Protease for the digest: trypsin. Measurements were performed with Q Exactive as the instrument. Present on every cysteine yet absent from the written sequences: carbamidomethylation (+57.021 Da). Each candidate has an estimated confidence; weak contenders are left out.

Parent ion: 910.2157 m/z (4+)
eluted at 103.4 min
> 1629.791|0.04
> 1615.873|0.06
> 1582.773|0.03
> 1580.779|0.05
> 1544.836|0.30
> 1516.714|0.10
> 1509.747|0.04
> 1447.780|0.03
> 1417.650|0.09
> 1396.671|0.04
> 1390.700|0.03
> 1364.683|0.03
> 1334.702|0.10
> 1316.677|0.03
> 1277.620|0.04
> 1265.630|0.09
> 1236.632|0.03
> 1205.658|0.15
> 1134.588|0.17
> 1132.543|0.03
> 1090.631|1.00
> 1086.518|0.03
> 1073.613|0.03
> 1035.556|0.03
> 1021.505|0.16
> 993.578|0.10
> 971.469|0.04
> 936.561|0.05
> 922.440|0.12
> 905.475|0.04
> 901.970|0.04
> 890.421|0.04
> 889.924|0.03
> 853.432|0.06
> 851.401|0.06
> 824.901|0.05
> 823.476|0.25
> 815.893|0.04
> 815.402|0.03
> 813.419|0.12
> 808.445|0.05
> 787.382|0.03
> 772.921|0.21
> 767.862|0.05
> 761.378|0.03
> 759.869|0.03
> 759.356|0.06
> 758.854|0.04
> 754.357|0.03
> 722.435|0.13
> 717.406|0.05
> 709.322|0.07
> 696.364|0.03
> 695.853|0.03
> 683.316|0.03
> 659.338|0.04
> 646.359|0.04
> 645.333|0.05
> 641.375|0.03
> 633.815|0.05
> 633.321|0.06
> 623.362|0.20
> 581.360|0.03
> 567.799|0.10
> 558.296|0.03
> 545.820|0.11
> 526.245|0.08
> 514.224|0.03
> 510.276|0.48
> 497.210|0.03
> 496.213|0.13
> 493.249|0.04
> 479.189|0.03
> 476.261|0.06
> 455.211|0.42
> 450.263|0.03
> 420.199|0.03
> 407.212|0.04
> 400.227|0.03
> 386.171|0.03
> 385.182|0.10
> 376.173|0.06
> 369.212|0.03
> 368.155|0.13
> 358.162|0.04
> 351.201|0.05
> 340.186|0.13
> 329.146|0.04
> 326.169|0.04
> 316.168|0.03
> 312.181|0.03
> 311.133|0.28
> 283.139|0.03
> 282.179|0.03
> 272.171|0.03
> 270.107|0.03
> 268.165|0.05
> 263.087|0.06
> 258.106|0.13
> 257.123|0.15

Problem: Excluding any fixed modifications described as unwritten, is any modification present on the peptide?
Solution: Negative.

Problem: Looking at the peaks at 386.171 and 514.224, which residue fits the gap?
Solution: Between the peaks lies a gap of 128.053, matching glutamine (Q), for which the residue mass is 128.059.

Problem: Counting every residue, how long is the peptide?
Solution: Length: 34 residues.

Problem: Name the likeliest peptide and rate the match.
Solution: EQAGQPAGLHPYDAVLMMLAPLEDPGLTVLPTHR
How sure: 99%

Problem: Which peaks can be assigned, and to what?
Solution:
int. QAG: 257.123
b2: 258.106
int. MM: 263.087
int. PGL: 268.165
int. DPG: 270.107
int. LAP: 282.179
int. GQP: 283.139
b3-H2O: 311.133
y2: 312.181
int. MLA: 316.168
b3: 329.146
int. PLE: 340.186
int. LED: 358.162
b4-H2O: 368.155
int. PGLT: 369.212
int. LMM: 376.173
int. QAGQ: 385.182
b4: 386.171
int. PLED: 455.211
int. PAGLH: 476.261
y4-NH3: 493.249
b5-H2O: 496.213
y4: 510.276
b5: 514.224
y10^2+: 545.820
int. PGLTVL: 581.360
y5: 623.362
y12-NH3^2+: 659.338
b14-H2O^2+: 709.322
y6: 722.435
b15-H2O^2+: 758.854
b15-NH3^2+: 759.356
b15^2+: 767.862
y14^2+: 772.921
y15^2+: 808.445
b16-H2O^2+: 815.402
b16-NH3^2+: 815.893
y7: 823.476
b17^2+: 889.924
b17^2+ iso1: 890.421
y8: 936.561
b10-H2O: 971.469
y9: 993.578
y10-NH3: 1073.613
b11: 1086.518
y10: 1090.631
y11: 1205.658
y12-H2O: 1316.677
y12: 1334.702
b14-H2O: 1417.650
y13: 1447.780
b15-H2O: 1516.714
y14: 1544.836
y15: 1615.873
b16-H2O: 1629.791

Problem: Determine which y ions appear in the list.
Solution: y2, y4, y5, y6, y7, y8, y9, y10, y11, y12, y13, y14 and y15.

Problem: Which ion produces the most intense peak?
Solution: m/z 1090.631 is assigned as y10, that is, the last 10 residues (PGLTVLPTHR), charge 1+.